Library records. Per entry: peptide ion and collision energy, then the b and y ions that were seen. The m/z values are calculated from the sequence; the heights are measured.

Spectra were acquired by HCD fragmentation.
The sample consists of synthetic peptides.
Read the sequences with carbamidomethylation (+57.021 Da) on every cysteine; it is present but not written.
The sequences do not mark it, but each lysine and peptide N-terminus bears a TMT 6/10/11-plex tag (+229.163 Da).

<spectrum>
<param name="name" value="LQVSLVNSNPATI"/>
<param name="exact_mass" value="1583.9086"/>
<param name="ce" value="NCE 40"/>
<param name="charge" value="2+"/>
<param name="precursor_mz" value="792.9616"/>
<MZ>132.102 233.150 304.187 343.254 401.239 471.313 570.381 657.413 770.497 869.566 983.609 1070.641 1184.684</MZ>
<intensity>5 26 2 27 14 56 42 81 100 59 21 9 16</intensity>
<ion>"y1" "y2" "y3" "b1" "y4" "b2" "b3" "b4" "b5" "b6" "b7" "b8" "b9"</ion>
</spectrum>

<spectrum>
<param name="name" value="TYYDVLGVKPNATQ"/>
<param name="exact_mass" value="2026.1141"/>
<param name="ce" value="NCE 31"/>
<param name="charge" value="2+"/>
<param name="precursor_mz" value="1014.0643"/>
<MZ>147.076 248.124 319.161 331.218 494.281 530.257 657.345 749.440 772.371 797.966 854.987 871.440 887.515 890.506 941.030 984.524 986.583 1041.545 1043.605 1140.614 1156.689 1255.757 1370.784 1497.872 1533.847</MZ>
<intensity>3 2 2 34 29 44 15 96 100 4 24 37 45 26 33 40 10 24 44 30 21 21 8 14 5</intensity>
<ion>"y1" "y2" "y3" "b1" "b2" "y5" "b3" "b9++" "b4" "b10++" "b11++" "b5" "y6" "b12++" "b13++" "b6" "y7" "b7" "y8" "b8" "y9" "y10" "y11" "b9" "y12"</ion>
</spectrum>

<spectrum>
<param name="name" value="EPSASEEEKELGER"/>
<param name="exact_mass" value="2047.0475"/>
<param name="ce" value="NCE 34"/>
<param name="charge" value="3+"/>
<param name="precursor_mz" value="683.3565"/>
<MZ>175.119 304.162 359.213 361.183 456.266 474.267 480.787 543.298 545.309 603.310 609.830 614.335 674.351 701.367 717.867 723.380 753.386 787.901 796.902 830.409 844.443 845.428 872.954 937.475 959.452</MZ>
<intensity>49 2 100 7 2 23 18 3 21 3 20 7 2 3 3 7 3 18 2 5 6 54 3 16 2</intensity>
<ion>"y1" "y2" "b1" "y3" "b2" "y4" "y6++" "b3" "y7++" "y5" "y8++" "b4" "y9++" "b5" "y10++" "b9++" "y11++" "b10++" "y12++" "b6" "b11++" "y13++" "b12++" "b13++" "b7"</ion>
</spectrum>

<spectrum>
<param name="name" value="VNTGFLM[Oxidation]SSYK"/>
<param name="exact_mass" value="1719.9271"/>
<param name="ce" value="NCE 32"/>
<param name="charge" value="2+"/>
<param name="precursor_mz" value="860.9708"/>
<MZ>329.239 376.276 430.723 443.282 539.339 544.329 601.351 626.371 713.403 748.419 973.523 1008.539 1095.571 1177.612 1182.603 1278.660 1345.666 1392.703</MZ>
<intensity>100 70 2 51 35 38 29 33 50 48 7 6 2 7 3 5 3 8</intensity>
<ion>"b1" "y1" "y5++" "b2" "y2" "b3" "b4" "y3" "y4" "b5" "y6" "b7" "b8" "y8" "b9" "y9" "b10" "y10"</ion>
</spectrum>

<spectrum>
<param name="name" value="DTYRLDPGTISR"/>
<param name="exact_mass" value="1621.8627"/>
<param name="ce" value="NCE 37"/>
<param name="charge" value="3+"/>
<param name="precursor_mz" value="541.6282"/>
<MZ>175.119 262.151 315.682 345.197 375.235 383.208 439.750 446.245 476.283 497.264 533.304 574.301 589.320 609.308 624.825 630.357 639.844 681.367 724.883 745.384 765.409 858.468 993.520</MZ>
<intensity>12 3 2 9 2 12 3 13 2 82 7 3 1 8 6 100 4 1 3 2 2 2 1</intensity>
<ion>"y1" "y2" "y6++" "b1" "y3" "b4++" "b5++" "b2" "y4" "b6++" "y5" "b8++" "y10++" "b3" "b9++" "y6" "y11++" "b10++" "b11++" "y7" "b4" "y8" "b6"</ion>
</spectrum>